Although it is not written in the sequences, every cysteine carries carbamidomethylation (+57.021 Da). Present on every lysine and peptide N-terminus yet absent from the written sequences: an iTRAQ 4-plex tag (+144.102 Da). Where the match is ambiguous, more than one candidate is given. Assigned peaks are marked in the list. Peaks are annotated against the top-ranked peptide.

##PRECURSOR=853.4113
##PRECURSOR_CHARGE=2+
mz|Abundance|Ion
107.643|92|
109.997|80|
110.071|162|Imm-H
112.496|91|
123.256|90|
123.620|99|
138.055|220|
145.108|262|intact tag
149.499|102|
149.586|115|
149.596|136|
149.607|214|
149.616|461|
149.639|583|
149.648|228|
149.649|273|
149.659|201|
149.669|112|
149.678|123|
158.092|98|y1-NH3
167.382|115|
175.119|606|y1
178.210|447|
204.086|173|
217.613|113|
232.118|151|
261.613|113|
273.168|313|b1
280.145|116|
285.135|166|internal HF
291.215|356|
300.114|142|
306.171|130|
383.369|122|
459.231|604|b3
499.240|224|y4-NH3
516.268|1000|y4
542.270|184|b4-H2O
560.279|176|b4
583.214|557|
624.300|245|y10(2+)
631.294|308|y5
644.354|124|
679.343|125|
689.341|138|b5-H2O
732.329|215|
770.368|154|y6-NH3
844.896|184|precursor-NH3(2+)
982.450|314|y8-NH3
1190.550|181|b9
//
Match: QADTFPDRDHFGR
Reliability: almost certain, 99%
Modifications: only the fixed ones; Elemental formula: C71[13C]3H108N23[15N]O23; Monoisotopic mass: 1704.8090 Da; Mass error: -0.6 ppm; Bond coverage: 6 of 12; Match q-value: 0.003; From protein: Methylcrotonoyl-CoA carboxylase beta chain, mitochondrial (Mccc2, Q3ULD5); Protein's organism: Mus musculus; Neutral mass: 1704.808 Da; Residues whose order the peaks leave open: A2-D3, F5-R8, H10-G12

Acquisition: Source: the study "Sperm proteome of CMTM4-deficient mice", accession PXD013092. The specimen is from Mus musculus. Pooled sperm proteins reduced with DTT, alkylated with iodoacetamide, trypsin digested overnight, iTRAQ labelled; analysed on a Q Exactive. Recorded for this sample: material: sperm; itraq mix: Cmtm4 knockout and wild type. Enzymatic digestion was performed using trypsin. Recorded on Q Exactive.